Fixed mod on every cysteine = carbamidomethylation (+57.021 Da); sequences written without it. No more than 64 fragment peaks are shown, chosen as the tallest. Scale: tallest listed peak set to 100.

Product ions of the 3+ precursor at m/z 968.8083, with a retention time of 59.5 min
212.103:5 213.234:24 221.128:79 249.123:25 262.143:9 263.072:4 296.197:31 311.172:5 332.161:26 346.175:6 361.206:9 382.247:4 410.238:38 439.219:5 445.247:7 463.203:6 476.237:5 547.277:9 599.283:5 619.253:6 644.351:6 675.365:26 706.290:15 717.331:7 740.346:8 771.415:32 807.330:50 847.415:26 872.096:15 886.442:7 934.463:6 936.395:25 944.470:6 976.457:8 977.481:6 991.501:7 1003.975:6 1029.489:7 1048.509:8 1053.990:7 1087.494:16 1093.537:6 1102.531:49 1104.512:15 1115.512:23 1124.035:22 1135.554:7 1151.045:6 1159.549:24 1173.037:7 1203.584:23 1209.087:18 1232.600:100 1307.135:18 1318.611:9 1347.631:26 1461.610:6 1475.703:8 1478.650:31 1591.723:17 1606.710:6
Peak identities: -
Interpretation: no reliable match
Neutral mass: 2903.403 Da

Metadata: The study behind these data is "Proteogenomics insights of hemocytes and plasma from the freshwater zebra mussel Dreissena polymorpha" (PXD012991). organism=Dreissena polymorpha. The digestion used trypsin. The instrument was Q Exactive.